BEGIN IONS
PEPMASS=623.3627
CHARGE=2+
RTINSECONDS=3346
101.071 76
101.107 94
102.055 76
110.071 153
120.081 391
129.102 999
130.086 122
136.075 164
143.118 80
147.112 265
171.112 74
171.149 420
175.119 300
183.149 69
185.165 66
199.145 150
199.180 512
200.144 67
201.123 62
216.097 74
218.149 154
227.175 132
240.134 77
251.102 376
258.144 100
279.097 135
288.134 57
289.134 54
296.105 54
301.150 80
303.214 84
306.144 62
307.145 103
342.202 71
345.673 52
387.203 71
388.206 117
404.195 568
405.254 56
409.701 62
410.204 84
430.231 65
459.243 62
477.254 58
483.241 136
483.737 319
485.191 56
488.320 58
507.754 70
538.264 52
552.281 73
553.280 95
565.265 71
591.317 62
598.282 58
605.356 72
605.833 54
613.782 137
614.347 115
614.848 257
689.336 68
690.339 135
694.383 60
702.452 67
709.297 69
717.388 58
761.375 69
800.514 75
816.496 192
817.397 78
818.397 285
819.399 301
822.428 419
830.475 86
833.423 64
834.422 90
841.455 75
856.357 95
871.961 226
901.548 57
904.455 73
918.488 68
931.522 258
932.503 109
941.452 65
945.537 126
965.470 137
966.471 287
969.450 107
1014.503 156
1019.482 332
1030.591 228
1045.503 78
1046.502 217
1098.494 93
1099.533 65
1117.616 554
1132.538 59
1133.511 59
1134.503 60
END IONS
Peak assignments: 175.119 (y(1) +R), 488.320 (y(4) +SLL), 702.452 (y(6) +TL), 816.496 (y(7) +N), 931.522 (y(8) +D), 1030.591 (y(9) +V), 1117.616 (y(10) +S), 430.231 (b(4)), 101.107 (a(1)), 614.848 (parent-NH3²⁺)
Potential peptides: {"KSVDNTLSLLR": "99%"}
Precursor error: +1.6 ppm
Matched intensity: 14%
Residues the ladder does not order: T6-L7, S8-L10
Probably mixed in: LIDANTTIPC(cam)K [z=2] - 147.112 (y(1)), 227.175 (b(2)), 307.145 (y(2)), 342.202 (b(3)), 404.195 (y(3)), 833.423 (y(7)), 904.455 (y(8)), 1019.482 (y(9))

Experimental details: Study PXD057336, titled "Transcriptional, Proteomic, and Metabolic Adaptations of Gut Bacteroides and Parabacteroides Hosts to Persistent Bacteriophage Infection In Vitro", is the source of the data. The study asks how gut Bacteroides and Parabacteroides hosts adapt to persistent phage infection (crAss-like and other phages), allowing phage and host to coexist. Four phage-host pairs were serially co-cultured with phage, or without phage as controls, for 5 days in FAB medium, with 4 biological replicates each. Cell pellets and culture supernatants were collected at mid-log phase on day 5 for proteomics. The sample was digested using trypsin. Instrument: Orbitrap Exploris 480; fragmentation: HCD.